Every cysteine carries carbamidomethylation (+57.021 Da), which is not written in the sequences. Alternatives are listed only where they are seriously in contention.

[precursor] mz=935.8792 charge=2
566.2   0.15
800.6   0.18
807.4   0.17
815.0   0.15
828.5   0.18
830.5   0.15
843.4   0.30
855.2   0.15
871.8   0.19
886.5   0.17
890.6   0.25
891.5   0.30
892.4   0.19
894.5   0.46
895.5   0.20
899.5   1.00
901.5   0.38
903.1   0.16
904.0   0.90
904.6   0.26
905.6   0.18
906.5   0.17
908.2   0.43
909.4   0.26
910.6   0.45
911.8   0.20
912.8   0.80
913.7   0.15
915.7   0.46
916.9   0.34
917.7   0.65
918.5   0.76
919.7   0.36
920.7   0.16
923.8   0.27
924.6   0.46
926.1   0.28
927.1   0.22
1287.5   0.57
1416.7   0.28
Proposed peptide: GQGPDEPM[Oxidation]DGASGENEHK (confidence 90%)
PTMs: oxidation on M8 | Molecular formula: C73H111N23O33S | Share of listed intensity explained: 14% | Cleavages seen: 5 of 17 | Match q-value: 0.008 | Source protein: Inositol 1,4,5-trisphosphate-gated calcium channel ITPR1 (Itpr1, P11881) | Location: 1136-1153 | Measured neutral mass: 1869.744 Da | Residues the ladder does not order: G1-Q2, P4-D5, P7-M8, D9-K18
What each peak is:
566.2 → b6-18
800.6 → y7 or a8
815.0 → y15(2+)
828.5 → b8
843.4 → y16(2+)
1287.5 → y12
1416.7 → y13

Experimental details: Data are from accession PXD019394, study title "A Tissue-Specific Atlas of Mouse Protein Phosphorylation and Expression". The sample was taken from Mus musculus. Conditions of this sample: run type: fraction series; material: brain; extract: whole proteome, in-gel tryptic digest; fraction: 2. The proteins were cleaved with trypsin. Fragmentation: CID; instrument: LTQ Orbitrap. Fragments were measured at unit resolution, so match them within 0.5 m/z.